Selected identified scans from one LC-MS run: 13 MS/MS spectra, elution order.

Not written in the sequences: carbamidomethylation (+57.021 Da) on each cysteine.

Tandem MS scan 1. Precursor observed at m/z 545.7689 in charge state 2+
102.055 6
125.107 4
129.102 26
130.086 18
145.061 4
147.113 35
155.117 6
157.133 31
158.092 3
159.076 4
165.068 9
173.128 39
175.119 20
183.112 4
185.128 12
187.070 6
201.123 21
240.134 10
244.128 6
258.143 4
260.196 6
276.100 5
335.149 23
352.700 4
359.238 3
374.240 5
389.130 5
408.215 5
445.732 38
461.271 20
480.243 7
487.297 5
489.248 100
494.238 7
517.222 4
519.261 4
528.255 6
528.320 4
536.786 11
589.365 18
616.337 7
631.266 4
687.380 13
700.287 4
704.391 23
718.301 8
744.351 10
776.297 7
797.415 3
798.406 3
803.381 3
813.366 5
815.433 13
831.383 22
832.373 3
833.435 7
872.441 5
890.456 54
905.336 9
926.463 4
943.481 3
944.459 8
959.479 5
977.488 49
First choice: M(ox)QQAEQALR [fairly high]
Elemental formula: C43H75N15O16S | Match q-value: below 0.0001 | Source protein: Laminin subunit gamma-2 (Lamc2, G5E874) | Position in protein: 656-664 | Protein's organism: Mus musculus
Fragment ions: 175.119 (y1), 359.238 (y3), 487.297 (y4), 616.337 (y5), 687.380 (y6), 815.433 (y7), 408.215 (y7^2), 943.481 (y8), 276.100 (b2), 158.092 (y1-NH3), 797.415 (y7-H2O), 798.406 (y7-NH3), 926.463 (y8-NH3), 102.055 (imm E)

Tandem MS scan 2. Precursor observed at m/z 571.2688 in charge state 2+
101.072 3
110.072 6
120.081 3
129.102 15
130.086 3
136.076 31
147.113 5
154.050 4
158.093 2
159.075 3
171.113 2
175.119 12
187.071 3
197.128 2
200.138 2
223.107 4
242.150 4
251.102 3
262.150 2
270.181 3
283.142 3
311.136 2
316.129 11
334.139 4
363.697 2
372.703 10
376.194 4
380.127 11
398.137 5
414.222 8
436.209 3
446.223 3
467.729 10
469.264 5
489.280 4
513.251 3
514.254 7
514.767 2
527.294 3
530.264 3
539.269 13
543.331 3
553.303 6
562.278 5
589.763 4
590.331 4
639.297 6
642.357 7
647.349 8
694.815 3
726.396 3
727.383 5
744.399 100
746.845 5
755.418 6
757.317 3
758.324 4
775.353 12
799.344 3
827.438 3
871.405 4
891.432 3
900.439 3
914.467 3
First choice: YSM(ox)PGTLNSR [high]
Elemental formula: C47H76N14O17S | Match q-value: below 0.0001 | Source protein: PDZ and LIM domain protein 2 (Pdlim2, Q8R1G6) | Position in protein: 339-348 | Protein's organism: Mus musculus
Fragment ions: 175.119 (y1), 262.150 (y2), 376.194 (y3), 489.280 (y4), 590.331 (y5), 647.349 (y6), 744.399 (y7), 372.703 (y7^2), 891.432 (y8), 446.223 (y8^2), 251.102 (b2), 398.137 (b3), 158.093 (y1-NH3), 726.396 (y7-H2O), 727.383 (y7-NH3), 363.697 (y7-H2O^2), 827.438 (y8-CH4SO), 414.222 (y8-CH4SO^2), 914.467 (y9-CH4SO), 334.139 (b3-CH4SO), 380.127 (b3-H2O), 223.107 (a2), 539.269 (precursor-CH4SO^2), 159.075 (GT internal), 136.076 (imm Y)

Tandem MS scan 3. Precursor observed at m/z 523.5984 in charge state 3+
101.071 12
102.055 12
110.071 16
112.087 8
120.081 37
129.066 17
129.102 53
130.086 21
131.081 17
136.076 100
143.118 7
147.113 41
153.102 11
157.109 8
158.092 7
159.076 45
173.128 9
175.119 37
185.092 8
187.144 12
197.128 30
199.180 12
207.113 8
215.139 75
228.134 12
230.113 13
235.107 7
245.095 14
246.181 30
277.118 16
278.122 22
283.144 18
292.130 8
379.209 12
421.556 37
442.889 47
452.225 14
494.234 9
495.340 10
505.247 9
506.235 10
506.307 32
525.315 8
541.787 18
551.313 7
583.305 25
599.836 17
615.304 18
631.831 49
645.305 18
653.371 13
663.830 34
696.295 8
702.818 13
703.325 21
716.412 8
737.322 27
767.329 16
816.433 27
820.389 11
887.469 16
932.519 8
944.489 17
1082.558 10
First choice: EIPM(ox)TVYRPAM(ox)TK [fairly high]
Elemental formula: C68H113N17O21S2 | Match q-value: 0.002
Fragment ions: 147.113 (y1), 1082.558 (y9), 541.787 (y9^2), 615.304 (y10^2), 663.830 (y11^2), 442.889 (y11^3), 129.102 (y1-H2O), 130.086 (y1-NH3), 583.305 (y10-CH4SO^2), 631.831 (y11-CH4SO^2), 703.325 (b12-NH3^2), 102.055 (a1), 215.139 (a2), 112.087 (imm R-NH3), 136.076 (imm Y)

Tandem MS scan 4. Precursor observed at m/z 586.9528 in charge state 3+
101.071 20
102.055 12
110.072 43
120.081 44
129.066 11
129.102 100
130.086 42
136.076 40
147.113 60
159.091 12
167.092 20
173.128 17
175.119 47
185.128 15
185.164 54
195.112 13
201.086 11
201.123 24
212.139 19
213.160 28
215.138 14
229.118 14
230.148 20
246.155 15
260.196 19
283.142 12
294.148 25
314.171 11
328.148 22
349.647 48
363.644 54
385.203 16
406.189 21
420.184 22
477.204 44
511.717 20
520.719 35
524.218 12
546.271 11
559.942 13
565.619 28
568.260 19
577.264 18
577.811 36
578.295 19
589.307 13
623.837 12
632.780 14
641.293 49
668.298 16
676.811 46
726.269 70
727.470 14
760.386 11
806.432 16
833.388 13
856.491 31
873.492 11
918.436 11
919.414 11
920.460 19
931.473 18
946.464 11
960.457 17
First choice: SDDRDHLNSLQALM(ox)K [high]
Elemental formula: C71H119N23O27S | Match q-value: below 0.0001 | Source protein: Spectrin alpha chain, erythrocytic 1 (Spta1, P08032) | Position in protein: 1418-1432 | Protein's organism: Mus musculus
Fragment ions: 147.113 (y1), 294.148 (y2), 806.432 (y7), 726.269 (b6), 363.644 (b6^2), 420.184 (b7^2), 477.204 (b8^2), 520.719 (b9^2), 577.264 (b10^2), 641.293 (b11^2), 676.811 (b12^2), 129.102 (y1-H2O), 130.086 (y1-NH3), 230.148 (y2-CH4SO), 589.307 (y5-NH3), 856.491 (y8-CH4SO), 511.717 (b9-H2O^2), 568.260 (b10-H2O^2), 632.780 (b11-NH3^2), 668.298 (b12-NH3^2), 565.619 (precursor-CH4SO^3), 524.218 (DRDH internal), 101.071 (imm Q), 110.072 (imm H)

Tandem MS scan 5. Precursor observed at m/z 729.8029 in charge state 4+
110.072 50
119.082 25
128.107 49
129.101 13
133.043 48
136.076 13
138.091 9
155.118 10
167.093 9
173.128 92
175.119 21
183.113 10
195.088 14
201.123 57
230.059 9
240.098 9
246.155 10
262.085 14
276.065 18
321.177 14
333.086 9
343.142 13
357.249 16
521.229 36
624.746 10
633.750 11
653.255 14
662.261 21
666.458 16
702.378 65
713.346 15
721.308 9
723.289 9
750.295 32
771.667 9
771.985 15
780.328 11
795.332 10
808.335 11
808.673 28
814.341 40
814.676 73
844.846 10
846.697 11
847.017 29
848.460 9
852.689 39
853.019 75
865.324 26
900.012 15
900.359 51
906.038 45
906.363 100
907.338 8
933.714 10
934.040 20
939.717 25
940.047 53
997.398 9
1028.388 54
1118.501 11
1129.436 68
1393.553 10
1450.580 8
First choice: VTCDGAYRPVCAQDGHTYDNDCWR [high]
Elemental formula: C120H174N38O42S3 | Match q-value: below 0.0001 | Source protein: Agrin (Agrn, A2ASQ1) | Position in protein: 314-337 | Protein's organism: Mus musculus
Fragment ions: 175.119 (y1), 521.229 (y3), 750.295 (y5), 865.324 (y6), 1028.388 (y7), 1129.436 (y8), 633.750 (y9^2), 662.261 (y10^2), 997.398 (y16^2), 795.332 (y19^3), 814.341 (y20^3), 852.689 (y21^3), 906.038 (y22^3), 939.717 (y23^3), 201.123 (b2), 624.746 (y9-H2O^2), 653.255 (y10-H2O^2), 183.113 (b2-H2O), 343.142 (b3-H2O), 173.128 (a2), 167.093 (GH-CO internal), 195.088 (GH internal), 262.085 (TC internal), 276.065 (CD internal), 333.086 (CDG internal), 110.072 (imm H), 133.043 (imm C(cam)), 136.076 (imm Y), 814.676 (y20^3 iso1), 853.019 (y21^3 iso1), 940.047 (y23^3 iso1)

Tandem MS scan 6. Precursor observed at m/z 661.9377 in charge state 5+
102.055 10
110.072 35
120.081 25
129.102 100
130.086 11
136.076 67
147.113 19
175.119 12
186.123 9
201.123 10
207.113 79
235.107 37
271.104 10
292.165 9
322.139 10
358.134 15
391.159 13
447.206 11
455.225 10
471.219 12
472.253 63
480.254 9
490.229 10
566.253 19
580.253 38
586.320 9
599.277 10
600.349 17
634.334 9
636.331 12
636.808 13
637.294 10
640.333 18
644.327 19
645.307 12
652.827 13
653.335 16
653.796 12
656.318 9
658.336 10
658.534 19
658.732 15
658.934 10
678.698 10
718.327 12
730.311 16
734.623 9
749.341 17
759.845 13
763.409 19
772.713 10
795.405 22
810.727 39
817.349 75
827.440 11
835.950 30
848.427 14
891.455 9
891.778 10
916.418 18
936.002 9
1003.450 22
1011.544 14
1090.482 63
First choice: (ac)-SGGKYVDSEGHLYTVPIREQGNIYKPNNK [fairly high]
Elemental formula: C146H225N41O47 | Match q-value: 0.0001 | Source protein: Caveolin-1 (Cav1, P49817) | Position in protein: 2-30 | Protein's organism: Mus musculus
Fragment ions: 147.113 (y1), 472.253 (y4), 600.349 (y5), 763.409 (y6), 652.827 (y11^2), 835.950 (y14^2), 936.002 (y16^2), 678.698 (y17^3), 891.455 (y23^3), 749.341 (b7), 580.253 (b11^2), 636.808 (b12^2), 718.327 (b13^2), 772.713 (b21^3), 810.727 (b22^3), 848.427 (b23^3), 129.102 (y1-H2O), 130.086 (y1-NH3), 455.225 (y4-NH3), 292.165 (y5-NH3^2), 644.327 (y11-NH3^2), 827.440 (y14-NH3^2), 759.845 (b14-H2O^2), 102.055 (a1), 658.336 (precursor-H2O^5), 658.534 (precursor-NH3^5), 186.123 (GK internal), 201.123 (TV internal), 110.072 (imm H), 136.076 (imm Y), 653.335 (y11^2 iso1), 658.732 (precursor-NH3^5 iso1), 658.934 (precursor-NH3^5 iso2)
Likely also present: SFSSVSMQLSHD, 2+, precursor 662.80. Ions: 235.107 (b2), 271.104 (y2), 322.139 (b3), 358.134 (y3), 471.219 (y4), 599.277 (y5), 817.349 (y7), 916.418 (y8), 1003.450 (y9), 1090.482 (y10)

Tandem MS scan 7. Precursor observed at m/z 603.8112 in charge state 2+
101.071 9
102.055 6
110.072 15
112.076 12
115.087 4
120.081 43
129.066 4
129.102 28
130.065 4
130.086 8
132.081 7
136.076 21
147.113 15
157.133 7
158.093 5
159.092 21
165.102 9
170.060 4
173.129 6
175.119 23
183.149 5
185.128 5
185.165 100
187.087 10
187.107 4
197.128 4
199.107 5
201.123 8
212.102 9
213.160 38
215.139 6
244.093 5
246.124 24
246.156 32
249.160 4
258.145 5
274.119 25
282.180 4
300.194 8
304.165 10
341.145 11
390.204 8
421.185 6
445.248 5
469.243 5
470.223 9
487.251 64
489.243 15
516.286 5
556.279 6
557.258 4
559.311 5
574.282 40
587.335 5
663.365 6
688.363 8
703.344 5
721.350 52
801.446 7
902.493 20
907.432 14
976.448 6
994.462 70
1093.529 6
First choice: LVSWFSPNEK [high]
Elemental formula: C57H83N13O16 | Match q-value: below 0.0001
Fragment ions: 147.113 (y1), 487.251 (y4), 574.282 (y5), 721.350 (y6), 907.432 (y7), 994.462 (y8), 1093.529 (y9), 213.160 (b2), 300.194 (b3), 129.102 (y1-H2O), 130.086 (y1-NH3), 258.145 (y2-H2O), 469.243 (y4-H2O), 470.223 (y4-NH3), 557.258 (y5-NH3), 703.344 (y6-H2O), 976.448 (y8-H2O), 282.180 (b3-H2O), 185.165 (a2), 187.107 (VS internal), 212.102 (PN internal), 244.093 (NE internal), 246.124 (SW-CO internal), 274.119 (SW internal), 341.145 (PNE internal), 421.185 (SWF internal), 102.055 (imm E), 120.081 (imm F), 159.092 (imm W)

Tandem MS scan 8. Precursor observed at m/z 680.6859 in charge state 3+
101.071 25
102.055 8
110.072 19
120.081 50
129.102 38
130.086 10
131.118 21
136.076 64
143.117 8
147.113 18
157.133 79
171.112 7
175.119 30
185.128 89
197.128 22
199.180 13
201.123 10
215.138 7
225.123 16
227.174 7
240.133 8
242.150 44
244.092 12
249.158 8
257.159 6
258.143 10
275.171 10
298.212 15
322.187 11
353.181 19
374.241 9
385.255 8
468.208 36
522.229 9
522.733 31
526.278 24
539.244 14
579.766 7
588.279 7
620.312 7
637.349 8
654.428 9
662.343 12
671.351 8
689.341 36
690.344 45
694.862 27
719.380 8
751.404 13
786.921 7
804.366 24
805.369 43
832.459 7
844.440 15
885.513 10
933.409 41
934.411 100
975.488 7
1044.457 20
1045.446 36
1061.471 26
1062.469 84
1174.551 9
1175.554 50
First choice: (pyro)-QIQDAIDMEKAQQALVQK [high]
Elemental formula: C87H146N24O30S | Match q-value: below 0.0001 | Source protein: ATP synthase peripheral stalk subunit b, mitochondrial (Atp5pb, Q9CQQ7) | Position in protein: 145-162 | Protein's organism: Mus musculus
Fragment ions: 147.113 (y1), 275.171 (y2), 374.241 (y3), 885.513 (y8), 637.349 (y11^2), 694.862 (y12^2), 751.404 (y13^2), 786.921 (y14^2), 844.440 (y15^2), 225.123 (b2), 353.181 (b3), 468.208 (b4), 539.244 (b5), 129.102 (y1-H2O), 130.086 (y1-NH3), 257.159 (y2-H2O), 258.143 (y2-NH3), 197.128 (a2), 101.071 (imm Q), 102.055 (imm E)
Likely also present: ALLQEDYGFFR, 2+, precursor 679.84. Ions: 175.119 (y1), 185.128 (b2), 298.212 (b3), 322.187 (y2), 526.278 (y4), 689.341 (y5), 804.366 (y6), 933.409 (y7), 1061.471 (y8), 1174.551 (y9)

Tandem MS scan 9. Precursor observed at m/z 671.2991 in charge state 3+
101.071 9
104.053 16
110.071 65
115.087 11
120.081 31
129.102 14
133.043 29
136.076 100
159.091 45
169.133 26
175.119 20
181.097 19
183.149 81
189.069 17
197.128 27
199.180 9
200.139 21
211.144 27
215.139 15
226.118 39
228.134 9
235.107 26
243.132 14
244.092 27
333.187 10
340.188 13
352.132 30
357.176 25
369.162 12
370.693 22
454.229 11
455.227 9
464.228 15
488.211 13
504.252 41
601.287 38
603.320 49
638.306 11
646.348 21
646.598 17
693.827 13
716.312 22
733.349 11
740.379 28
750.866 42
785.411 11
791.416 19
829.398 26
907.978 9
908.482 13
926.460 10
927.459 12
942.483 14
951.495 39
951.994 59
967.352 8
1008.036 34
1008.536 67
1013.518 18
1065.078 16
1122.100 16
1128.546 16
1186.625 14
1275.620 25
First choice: MGYCPQFDALLDHMTGR [high]
Elemental formula: C86H130N24O26S3 | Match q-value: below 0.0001 | Source protein: Phospholipid-transporting ATPase ABCA3 (Abca3, Q8R420) | Position in protein: 1458-1474 | Protein's organism: Mus musculus
Fragment ions: 175.119 (y1), 333.187 (y3), 464.228 (y4), 601.287 (y5), 716.312 (y6), 829.398 (y7), 942.483 (y8), 1013.518 (y9), 1128.546 (y10), 1275.620 (y11), 638.306 (y11^2), 750.866 (y13^2), 189.069 (b2), 352.132 (b3), 693.827 (y12-NH3^2), 488.211 (PQFD internal), 101.071 (imm Q), 104.053 (imm M), 110.071 (imm H), 120.081 (imm F), 133.043 (imm C(cam)), 136.076 (imm Y)
Likely also present: VPIENIISSYRPGTLLWHVSNQR, 4+, precursor 670.61. Ions: 197.128 (b2), 504.252 (y4), 603.320 (y5), 740.379 (y6), 926.460 (y7)

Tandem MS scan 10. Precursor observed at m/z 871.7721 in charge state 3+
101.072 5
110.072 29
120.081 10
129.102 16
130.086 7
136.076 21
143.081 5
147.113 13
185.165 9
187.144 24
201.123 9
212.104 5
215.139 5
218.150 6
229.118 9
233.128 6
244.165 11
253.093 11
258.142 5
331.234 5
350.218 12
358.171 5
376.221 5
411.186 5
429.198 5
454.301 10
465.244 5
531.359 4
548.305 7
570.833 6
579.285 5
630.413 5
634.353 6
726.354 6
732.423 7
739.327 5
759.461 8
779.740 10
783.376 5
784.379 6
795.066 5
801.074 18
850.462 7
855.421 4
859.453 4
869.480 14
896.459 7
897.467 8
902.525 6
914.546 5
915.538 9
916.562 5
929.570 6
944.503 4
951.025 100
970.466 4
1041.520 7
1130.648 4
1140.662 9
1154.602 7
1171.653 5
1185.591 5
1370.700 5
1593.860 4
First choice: VEPTETFYYIDDPNGLEVSIIAK [fairly high]
Elemental formula: C120H181N25O40 | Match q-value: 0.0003 | Source protein: Complement C3 (C3, P01027) | Position in protein: 237-259 | Protein's organism: Mus musculus
Fragment ions: 147.113 (y1), 218.150 (y2), 331.234 (y3), 630.413 (y6), 759.461 (y7), 929.570 (y9), 1140.662 (y11), 570.833 (y11^2), 229.118 (b2), 129.102 (y1-H2O), 130.086 (y1-NH3), 896.459 (y16-H2O^2), 201.123 (a2), 429.198 (PTET internal), 739.327 (PTETFY internal), 120.081 (imm F), 136.076 (imm Y)
Likely also present: VIHDNFGIVEGLM(ox)TTVHAITATQK, 3+, precursor 871.12. Ions: 350.218 (b3), 376.221 (y3), 465.244 (b4), 548.305 (y5), 579.285 (b5), 726.354 (b6), 732.423 (y7), 783.376 (b7), 869.480 (y8)

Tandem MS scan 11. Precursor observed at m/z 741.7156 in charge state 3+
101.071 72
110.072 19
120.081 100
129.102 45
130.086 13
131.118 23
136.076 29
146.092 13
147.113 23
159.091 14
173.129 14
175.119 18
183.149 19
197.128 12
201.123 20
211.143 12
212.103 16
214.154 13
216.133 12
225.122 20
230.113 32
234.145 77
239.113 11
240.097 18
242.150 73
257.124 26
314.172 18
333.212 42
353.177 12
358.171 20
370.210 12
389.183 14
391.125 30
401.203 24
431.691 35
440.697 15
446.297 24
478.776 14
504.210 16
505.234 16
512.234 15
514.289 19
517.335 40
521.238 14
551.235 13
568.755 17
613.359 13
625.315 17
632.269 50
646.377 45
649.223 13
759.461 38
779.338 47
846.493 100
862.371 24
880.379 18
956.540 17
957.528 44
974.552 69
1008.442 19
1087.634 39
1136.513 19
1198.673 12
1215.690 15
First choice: IQM(ox)DQFTQQLQSLEALVSK [high]
Elemental formula: C96H159N25O33S | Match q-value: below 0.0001 | Source protein: Laminin subunit gamma-2 (Lamc2, Q61092) | Position in protein: 619-637 | Protein's organism: Mus musculus
Fragment ions: 147.113 (y1), 234.145 (y2), 333.212 (y3), 446.297 (y4), 517.335 (y5), 646.377 (y6), 759.461 (y7), 846.493 (y8), 974.552 (y9), 1087.634 (y10), 1215.690 (y11), 242.150 (b2), 389.183 (b3), 504.210 (b4), 632.269 (b5), 779.338 (b6), 880.379 (b7), 1008.442 (b8), 1136.513 (b9), 129.102 (y1-H2O), 130.086 (y1-NH3), 216.133 (y2-H2O), 956.540 (y9-H2O), 957.528 (y9-NH3), 478.776 (y9-H2O^2), 1198.673 (y11-NH3), 225.122 (b2-NH3), 862.371 (b7-H2O), 214.154 (a2), 173.129 (SL-CO internal), 201.123 (SL internal), 212.103 (TQ-H2O internal), 230.113 (TQ internal), 257.124 (QQ internal), 314.172 (LEA internal), 358.171 (TQQ internal), 370.210 (QQL internal), 391.125 (QM(ox)D internal), 401.203 (SLEA internal), 101.071 (imm Q), 120.081 (imm F)

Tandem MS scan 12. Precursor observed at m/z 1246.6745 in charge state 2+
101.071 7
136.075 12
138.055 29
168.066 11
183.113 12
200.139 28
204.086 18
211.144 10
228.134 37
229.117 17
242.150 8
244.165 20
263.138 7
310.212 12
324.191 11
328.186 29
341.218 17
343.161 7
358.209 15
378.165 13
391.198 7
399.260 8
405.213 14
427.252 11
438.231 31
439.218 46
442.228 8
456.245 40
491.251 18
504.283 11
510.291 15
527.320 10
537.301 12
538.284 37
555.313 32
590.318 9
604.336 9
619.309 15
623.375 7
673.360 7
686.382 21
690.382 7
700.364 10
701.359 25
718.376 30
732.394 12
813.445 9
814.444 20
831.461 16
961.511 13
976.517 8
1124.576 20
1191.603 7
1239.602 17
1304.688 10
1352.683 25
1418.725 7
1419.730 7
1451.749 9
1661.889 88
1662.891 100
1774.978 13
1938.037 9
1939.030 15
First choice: QVLDVYLPLVIDYFQSQINPK [high]
Elemental formula: C118H182N26O33 | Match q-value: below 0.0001 | Source protein: Pulmonary surfactant-associated protein B (Sftpb, P50405) | Position in protein: 113-133 | Protein's organism: Mus musculus
Fragment ions: 244.165 (y2), 358.209 (y3), 686.382 (y6), 814.444 (y7), 961.511 (y8), 1124.576 (y9), 1239.602 (y10), 1352.683 (y11), 1451.749 (y12), 1661.889 (y14), 1774.978 (y15), 1938.037 (y16), 228.134 (b2), 341.218 (b3), 456.245 (b4), 555.313 (b5), 718.376 (b6), 831.461 (b7), 324.191 (b3-NH3), 438.231 (b4-H2O), 439.218 (b4-NH3), 537.301 (b5-H2O), 538.284 (b5-NH3), 700.364 (b6-H2O), 813.445 (b7-H2O), 101.071 (a1), 200.139 (a2), 527.320 (a5), 690.382 (a6), 211.144 (LP internal), 229.117 (LD internal), 242.150 (QI internal), 263.138 (VY internal), 310.212 (PLV internal), 328.186 (VLD internal), 378.165 (DVY internal), 427.252 (VLDV internal), 491.251 (LDVY internal), 136.075 (imm Y), 1662.891 (y14 iso1), 1939.030 (y16 iso1)

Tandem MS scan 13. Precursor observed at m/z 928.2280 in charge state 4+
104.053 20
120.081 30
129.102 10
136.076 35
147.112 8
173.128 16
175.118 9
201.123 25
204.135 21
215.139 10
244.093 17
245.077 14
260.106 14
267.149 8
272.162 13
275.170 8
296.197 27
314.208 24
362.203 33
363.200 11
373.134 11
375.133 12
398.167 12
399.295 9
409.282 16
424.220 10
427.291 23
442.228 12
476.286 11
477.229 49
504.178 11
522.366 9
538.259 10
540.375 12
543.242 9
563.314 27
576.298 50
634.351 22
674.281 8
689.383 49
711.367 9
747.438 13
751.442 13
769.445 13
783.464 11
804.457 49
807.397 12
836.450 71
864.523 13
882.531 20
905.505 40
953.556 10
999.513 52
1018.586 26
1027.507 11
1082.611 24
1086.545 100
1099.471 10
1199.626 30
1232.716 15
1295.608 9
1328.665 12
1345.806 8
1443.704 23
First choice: SLASTPTAPSNPAAPDNAAQEELMITLITGLASLTSR [fairly high]
Elemental formula: C158H265N43O57S | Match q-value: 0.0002 | Source protein: Mitofusin-1 (Mfn1, Q811U4) | Position in protein: 558-594 | Protein's organism: Mus musculus
Fragment ions: 175.118 (y1), 363.200 (y3), 476.286 (y4), 563.314 (y5), 634.351 (y6), 747.438 (y7), 804.457 (y8), 905.505 (y9), 1018.586 (y10), 1232.716 (y12), 1345.806 (y13), 201.123 (b2), 272.162 (b3), 1027.507 (b11), 442.228 (b5-H2O), 711.367 (b8-H2O), 173.128 (a2), 398.167 (APDN internal), 538.259 (PSNPAA internal), 104.053 (imm M)
Likely also present: LSILLDQVAEMQDELSYFLVDSAGK, 3+, precursor 928.80. Ions: 147.112 (y1), 204.135 (y2), 275.170 (y3), 314.208 (b3), 362.203 (y4), 427.291 (b4), 477.229 (y5), 540.375 (b5), 576.298 (y6), 689.383 (y7), 783.464 (b7), 836.450 (y8), 882.531 (b8), 999.513 (y9), 1082.611 (b10), 1086.545 (y10), 1199.626 (y11), 1328.665 (y12), 1443.704 (y13)

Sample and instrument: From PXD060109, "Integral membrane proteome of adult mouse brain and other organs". Sampled organism(s): Mus musculus. Sample details: genotype: wild type; material: lung; extract: integral membrane fraction (carbonate-extracted); time: adult. The digest was prepared with trypsin.